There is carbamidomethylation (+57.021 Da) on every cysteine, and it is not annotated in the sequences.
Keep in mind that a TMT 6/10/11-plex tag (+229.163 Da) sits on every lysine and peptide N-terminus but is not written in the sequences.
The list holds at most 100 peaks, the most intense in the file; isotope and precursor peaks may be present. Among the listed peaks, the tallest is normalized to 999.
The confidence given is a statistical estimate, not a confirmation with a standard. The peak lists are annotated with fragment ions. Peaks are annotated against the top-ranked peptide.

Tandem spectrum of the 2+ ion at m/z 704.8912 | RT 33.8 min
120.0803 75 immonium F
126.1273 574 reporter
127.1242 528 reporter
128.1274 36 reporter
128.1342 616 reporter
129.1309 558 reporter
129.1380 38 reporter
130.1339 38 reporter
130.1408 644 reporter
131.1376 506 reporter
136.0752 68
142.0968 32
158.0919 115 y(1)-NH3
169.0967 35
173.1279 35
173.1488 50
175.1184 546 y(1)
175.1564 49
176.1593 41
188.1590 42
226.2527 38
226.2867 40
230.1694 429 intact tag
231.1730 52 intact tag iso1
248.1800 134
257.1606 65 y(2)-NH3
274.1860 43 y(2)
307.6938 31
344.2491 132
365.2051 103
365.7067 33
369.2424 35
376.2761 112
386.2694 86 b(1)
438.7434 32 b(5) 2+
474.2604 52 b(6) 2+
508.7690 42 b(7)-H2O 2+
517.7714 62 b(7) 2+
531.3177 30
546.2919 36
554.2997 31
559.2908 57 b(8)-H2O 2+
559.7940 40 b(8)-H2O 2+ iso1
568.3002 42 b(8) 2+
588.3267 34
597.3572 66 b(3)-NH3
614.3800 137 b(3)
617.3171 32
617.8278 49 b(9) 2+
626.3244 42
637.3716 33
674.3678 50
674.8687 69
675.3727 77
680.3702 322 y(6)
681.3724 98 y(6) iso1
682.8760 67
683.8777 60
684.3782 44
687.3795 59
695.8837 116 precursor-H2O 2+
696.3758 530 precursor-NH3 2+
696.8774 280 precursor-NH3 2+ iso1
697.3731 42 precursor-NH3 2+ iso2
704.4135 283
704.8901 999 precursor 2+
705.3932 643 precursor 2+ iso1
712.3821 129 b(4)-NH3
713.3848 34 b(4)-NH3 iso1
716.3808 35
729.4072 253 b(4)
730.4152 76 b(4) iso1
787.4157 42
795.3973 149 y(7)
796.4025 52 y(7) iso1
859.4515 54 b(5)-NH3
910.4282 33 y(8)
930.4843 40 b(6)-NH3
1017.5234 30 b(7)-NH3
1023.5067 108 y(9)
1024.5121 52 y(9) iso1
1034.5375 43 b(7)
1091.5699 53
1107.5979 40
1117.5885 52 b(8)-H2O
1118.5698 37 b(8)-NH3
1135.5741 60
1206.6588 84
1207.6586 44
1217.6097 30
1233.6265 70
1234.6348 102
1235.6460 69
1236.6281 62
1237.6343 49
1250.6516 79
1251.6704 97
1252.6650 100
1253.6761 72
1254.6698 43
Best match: RLN(deam)DFASTVR
P(correct): 0.99
Alternatives: none
Modified residues: deamidation on N3
Theoretical neutral mass: 1407.7673 Da
Precursor error: +0.4 ppm
Intensity explained: 76%
Bond coverage: 9 of 9
Protein: Cytochrome c oxidase subunit 5A, mitochondrial (COX5A, P20674)
Protein's organism: Homo sapiens
Measured neutral mass: 1407.768 Da
Order not fixed by the main ion series: none

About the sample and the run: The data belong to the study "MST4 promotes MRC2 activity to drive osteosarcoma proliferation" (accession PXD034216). The specimen is from Homo sapiens. Protease for the digest: trypsin. MS2 spectra: HCD, acquired on Orbitrap Fusion.